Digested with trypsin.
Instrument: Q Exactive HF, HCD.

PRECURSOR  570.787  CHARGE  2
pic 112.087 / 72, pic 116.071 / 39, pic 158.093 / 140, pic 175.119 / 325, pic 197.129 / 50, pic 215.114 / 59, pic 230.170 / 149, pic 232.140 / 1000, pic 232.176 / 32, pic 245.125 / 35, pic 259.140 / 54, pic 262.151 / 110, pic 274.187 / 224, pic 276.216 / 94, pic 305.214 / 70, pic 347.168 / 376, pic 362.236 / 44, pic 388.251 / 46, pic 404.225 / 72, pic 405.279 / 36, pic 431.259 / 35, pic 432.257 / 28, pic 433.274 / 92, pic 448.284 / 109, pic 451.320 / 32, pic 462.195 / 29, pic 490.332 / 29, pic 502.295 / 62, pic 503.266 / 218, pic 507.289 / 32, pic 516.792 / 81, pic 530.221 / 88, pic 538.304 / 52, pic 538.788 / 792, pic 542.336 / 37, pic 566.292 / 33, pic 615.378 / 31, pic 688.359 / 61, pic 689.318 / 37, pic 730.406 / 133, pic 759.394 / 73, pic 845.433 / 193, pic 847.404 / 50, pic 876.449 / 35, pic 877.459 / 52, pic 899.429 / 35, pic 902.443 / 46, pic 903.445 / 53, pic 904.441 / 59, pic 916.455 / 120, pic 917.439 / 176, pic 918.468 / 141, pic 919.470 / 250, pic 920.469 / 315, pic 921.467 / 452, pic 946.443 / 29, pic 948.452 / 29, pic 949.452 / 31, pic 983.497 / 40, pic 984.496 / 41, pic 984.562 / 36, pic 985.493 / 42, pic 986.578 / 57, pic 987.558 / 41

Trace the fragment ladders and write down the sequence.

Taking the precursor at m/z 570.787 with its charge of 2+, we get a neutral mass of 1139.559 Da.

y series, read from the C-terminus, starting from water plus a proton (19.018):
y1 175.119: +156.101 = R
y2 232.140: +57.021 = G
y3 347.168: +115.028 = D
y4 462.195: +115.027 = D
y6 689.318: +227.123 = maybe A + R, or L/I + N, or Q + V; order not shown
From the last y ion to the whole peptide (MH+): 451.25 = M(+15.99) with the terminal +304.21

These singly charged ions give only part of the sequence: [+304.2071]-M[+15.9949](227.123 Da)DDGR.

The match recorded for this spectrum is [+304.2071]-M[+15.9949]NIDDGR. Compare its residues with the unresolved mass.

The gap of 227.123 is NI, calculated 227.127.
Whole peptide: calculated 1139.557 Da, measured 1139.559.

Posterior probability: 99%
Peak assignments: 232.140 = y(2) | 538.788 = p-CH4SO²⁺ | 347.168 = y(3) | 175.119 = y(1) | 845.433 = b(5)-CH4SO | 158.093 = y(1)-NH3 | 730.406 = b(4)-CH4SO | 112.087 = imm R-NH3 | 305.214 = tag ion | 502.295 = b(2)-CH4SO | 215.114 = y(2)-NH3 | 689.318 = y(6) | 566.292 = b(2) | 615.378 = b(3)-CH4SO | 462.195 = y(4)